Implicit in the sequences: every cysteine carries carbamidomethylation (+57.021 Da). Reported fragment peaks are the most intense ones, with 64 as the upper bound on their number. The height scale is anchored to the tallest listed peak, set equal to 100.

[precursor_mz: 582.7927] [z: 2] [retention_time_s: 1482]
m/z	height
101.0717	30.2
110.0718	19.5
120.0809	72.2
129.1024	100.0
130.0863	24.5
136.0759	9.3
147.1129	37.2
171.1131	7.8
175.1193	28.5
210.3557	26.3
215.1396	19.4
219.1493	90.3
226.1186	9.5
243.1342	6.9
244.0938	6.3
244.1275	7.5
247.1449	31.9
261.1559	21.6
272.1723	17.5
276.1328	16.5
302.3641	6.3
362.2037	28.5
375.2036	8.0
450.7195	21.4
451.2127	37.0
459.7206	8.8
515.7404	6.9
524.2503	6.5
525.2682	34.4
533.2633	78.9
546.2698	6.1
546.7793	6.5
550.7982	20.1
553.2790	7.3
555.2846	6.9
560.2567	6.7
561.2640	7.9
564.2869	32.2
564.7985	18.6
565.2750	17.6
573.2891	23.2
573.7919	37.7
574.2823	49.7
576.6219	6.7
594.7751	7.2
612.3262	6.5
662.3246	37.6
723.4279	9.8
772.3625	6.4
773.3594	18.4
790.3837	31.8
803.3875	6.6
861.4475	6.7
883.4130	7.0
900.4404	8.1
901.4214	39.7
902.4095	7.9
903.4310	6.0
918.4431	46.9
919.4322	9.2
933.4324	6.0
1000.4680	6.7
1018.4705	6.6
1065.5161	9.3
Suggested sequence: VFQQHYTNK - 99%
Calculated mass: 1163.5724 Da | Mass error: -1.3 ppm | Backbone bonds with an ion: 8 of 8 | Protein match: Mitotic checkpoint serine/threonine-protein kinase BUB1 (BUB1, O43683) | Taxon: Homo sapiens
Fragment ions:
147.1129: y1
261.1559: y2
362.2037: y3
525.2682: y4
662.3246: y5
790.3837: y6
918.4431: y7
459.7206: y7(2+)
1065.5161: y8
533.2633: y8(2+)
247.1449: b2
375.2036: b3
803.3875: b6
1018.4705: b8
129.1024: y1-H2O
130.0863: y1-NH3
244.1275: y2-NH3
772.3625: y6-H2O
773.3594: y6-NH3
900.4404: y7-H2O
901.4214: y7-NH3
450.7195: y7-H2O(2+)
451.2127: y7-NH3(2+)
524.2503: y8-H2O(2+)
1000.4680: b8-H2O
219.1493: a2
573.7919: precursor-H2O(2+)
574.2823: precursor-NH3(2+)
276.1328: internal-FQ
101.0717: Imm-Q
110.0718: Imm-H
120.0809: Imm-F
136.0759: Imm-Y

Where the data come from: The biological source of the sample is Homo sapiens. Recorded for this sample: material: cultured breast cancer cells. The peptides result from digestion with trypsin. Precursors were fragmented using HCD.